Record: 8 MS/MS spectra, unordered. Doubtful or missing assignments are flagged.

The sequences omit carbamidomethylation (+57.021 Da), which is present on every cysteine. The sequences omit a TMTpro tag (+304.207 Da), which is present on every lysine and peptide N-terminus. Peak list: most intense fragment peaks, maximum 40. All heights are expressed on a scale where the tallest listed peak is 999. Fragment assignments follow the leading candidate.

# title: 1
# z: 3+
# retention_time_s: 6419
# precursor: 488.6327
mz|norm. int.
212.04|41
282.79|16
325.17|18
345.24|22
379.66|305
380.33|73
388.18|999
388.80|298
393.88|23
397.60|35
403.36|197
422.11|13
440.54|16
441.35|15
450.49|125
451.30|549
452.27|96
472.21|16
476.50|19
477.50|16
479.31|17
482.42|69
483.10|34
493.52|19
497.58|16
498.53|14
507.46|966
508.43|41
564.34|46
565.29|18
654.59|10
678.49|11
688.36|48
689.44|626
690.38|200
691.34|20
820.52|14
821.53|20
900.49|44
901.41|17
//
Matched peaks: 451.30 y1 +K | 564.34 y2 +L | 388.18 y4++ +PN | 689.44 b3 +NRN | 345.24 b3++ | 393.88 b4++ +P | 900.49 b5 +N | 450.49 b5++ | 507.46 b6++ +L | 452.27 y1 13C | 565.29 y2 13C | 690.38 b3 13C | 901.41 b5 13C
Candidate sequences:
1) NRNPNLK [high]

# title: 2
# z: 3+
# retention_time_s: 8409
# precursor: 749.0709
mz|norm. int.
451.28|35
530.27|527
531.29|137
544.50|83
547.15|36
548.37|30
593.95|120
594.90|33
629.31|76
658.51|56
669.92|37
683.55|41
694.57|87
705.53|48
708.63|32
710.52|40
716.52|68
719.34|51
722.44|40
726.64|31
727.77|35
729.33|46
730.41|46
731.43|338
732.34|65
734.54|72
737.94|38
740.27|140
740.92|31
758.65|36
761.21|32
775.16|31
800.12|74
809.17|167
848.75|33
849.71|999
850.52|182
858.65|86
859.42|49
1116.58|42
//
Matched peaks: 530.27 y4 | 629.31 y5 +V | 730.41 y6 +T | 544.50 b8++ | 593.95 b9++ +V | 658.51 b10++ +E | 758.65 b12++ +AE | 809.17 b13++ +T | 858.65 b14++ +V | 849.71 b14-H2O++ | 531.29 y4 13C
Candidate sequences:
1) LDVALEAAVEAETVPEER [low]

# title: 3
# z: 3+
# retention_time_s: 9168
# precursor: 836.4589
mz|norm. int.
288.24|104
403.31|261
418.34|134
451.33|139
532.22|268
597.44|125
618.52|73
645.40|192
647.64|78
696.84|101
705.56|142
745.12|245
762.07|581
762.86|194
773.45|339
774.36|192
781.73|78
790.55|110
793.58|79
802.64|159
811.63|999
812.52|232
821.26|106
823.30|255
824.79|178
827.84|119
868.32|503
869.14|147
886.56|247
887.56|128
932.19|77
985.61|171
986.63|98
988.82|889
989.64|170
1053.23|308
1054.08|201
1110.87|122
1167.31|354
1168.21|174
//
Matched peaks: 288.24 y2 +IR | 403.31 y3 +D | 532.22 y4 +E | 645.40 y5 +L | 773.45 y6 +Q | 886.56 y7 +L | 985.61 y8 +V | 418.34 b1 +I | 618.52 b3 +SL | 597.44 b8++ | 647.64 b9++ +T | 705.56 b10++ +D | 762.07 b11++ +I | 811.63 b12++ +V | 868.32 b13++ +L | 932.19 b14++ +Q | 988.82 b15++ +L | 1053.23 b16++ +E | 1110.87 b17++ +D | 1167.31 b18++ +I | 802.64 b12-H2O++ | 774.36 y6 13C | 887.56 y7 13C | 986.63 y8 13C
Candidate sequences:
1) ISLDTPDFTDIVLQLEDIR [very high]

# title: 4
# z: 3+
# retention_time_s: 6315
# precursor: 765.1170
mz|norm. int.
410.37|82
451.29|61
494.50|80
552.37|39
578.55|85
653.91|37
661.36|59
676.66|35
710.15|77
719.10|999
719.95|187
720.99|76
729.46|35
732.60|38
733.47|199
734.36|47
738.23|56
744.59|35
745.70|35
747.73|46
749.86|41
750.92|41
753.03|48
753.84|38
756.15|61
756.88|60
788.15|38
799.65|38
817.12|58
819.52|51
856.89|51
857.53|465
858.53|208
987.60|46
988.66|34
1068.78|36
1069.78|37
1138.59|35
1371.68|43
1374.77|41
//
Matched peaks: 451.29 y1 +K | 552.37 y2 +T | 819.52 y5 +PGL | 410.37 y5++ | 987.60 y7 +PA | 494.50 y7++ | 578.55 y9++ +PA | 719.10 y12++ +PPS | 817.12 y14++ +PV | 661.36 b4 | 857.53 b6 +PV | 1138.59 b9 +PPS | 653.91 b11++ +PA | 858.53 b6 13C | 988.66 y7 13C
Candidate sequences:
1) APSTPVPPSPAPAPGLTK [high]

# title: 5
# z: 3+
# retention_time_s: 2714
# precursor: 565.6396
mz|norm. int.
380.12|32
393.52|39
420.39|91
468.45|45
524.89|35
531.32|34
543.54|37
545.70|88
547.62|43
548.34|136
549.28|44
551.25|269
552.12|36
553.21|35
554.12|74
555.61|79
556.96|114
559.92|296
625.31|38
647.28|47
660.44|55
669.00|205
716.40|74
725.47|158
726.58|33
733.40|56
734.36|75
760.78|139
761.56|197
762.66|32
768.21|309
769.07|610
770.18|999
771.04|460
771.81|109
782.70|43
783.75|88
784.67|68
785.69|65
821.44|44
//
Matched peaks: 647.28 y7 | 734.36 y8 +S | 821.44 y9 +S | 548.34 b2 +SR | 524.89 b8++ | 625.31 b11++ +SGG | 669.00 b12++ +S | 725.47 b13++ +I | 760.78 b14++ +A | 531.32 b2-NH3 | 549.28 b2 13C
Candidate sequences:
1) SRPGTASSSGGSIAR [very high]

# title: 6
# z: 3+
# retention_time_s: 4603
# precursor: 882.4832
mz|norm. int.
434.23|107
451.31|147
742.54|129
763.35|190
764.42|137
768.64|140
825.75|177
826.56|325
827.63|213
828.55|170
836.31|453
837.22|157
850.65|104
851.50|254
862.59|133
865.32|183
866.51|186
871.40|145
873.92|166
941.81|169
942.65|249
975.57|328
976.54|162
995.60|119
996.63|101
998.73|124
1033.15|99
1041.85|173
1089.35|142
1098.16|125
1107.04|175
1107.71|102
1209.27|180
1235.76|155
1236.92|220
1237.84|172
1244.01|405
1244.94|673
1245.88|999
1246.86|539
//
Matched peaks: 451.31 y1 +K | 866.51 y5 | 995.60 y6 +E | 836.31 y9++ +QKD | 1107.04 y14++ | 434.23 b1 +E | 763.35 b4 +SQN | 975.57 b6 +PD | 768.64 b8++ +QK | 1041.85 b13++ | 1098.16 b14++ +I | 976.54 b6 13C
Candidate sequences:
1) ESQNPDQKDETNSIK [very high]

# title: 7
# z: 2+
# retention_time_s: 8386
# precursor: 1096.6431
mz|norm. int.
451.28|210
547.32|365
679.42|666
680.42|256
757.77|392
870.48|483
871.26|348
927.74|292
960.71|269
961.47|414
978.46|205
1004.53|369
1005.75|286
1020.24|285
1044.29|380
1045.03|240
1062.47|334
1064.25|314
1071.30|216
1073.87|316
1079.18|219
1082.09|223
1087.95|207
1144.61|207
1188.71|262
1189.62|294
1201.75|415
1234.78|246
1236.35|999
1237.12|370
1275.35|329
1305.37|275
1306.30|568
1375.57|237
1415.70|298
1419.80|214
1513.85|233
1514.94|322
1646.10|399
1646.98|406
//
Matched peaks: 451.28 y1 +K | 679.42 y3 +VE | 1004.53 y6 +LLV | 1234.78 y8 +DD | 1646.10 y12 | 547.32 b2 +LE | 757.77 b4 +PI | 1073.87 b7 +SND | 1188.71 b8 +D | 1513.85 b11 +LLV | 1087.95 p-H2O++ | 680.42 y3 13C | 1646.98 y12 13C
Candidate sequences:
1) LEPISNDDLLVVEK [very high]

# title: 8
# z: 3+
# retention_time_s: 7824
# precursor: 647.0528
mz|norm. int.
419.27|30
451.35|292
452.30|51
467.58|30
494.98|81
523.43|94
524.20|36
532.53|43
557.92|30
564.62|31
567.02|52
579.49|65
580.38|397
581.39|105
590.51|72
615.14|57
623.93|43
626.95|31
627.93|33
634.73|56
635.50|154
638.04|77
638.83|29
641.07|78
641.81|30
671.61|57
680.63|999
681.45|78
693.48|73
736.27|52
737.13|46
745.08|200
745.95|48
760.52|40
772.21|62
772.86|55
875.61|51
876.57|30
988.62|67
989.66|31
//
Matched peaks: 451.35 y1 +K | 580.38 y2 +E | 693.48 y3 +L | 590.51 y8++ | 760.52 b4 | 875.61 b5 +D | 988.62 b6 +I | 494.98 b6++ | 523.43 b7++ +G | 623.93 b9++ +SN | 680.63 b10++ +L | 745.08 b11++ +E | 452.30 y1 13C | 581.39 y2 13C | 989.66 b6 13C
Candidate sequences:
1) LQTLDIGSNLEK [very high]

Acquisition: Sample origin: Homo sapiens. Proteins were subjected to digestion with trypsin. Fragmentation was carried out by CID, with Orbitrap Fusion as the instrument. Fragment tolerance: 0.5 m/z.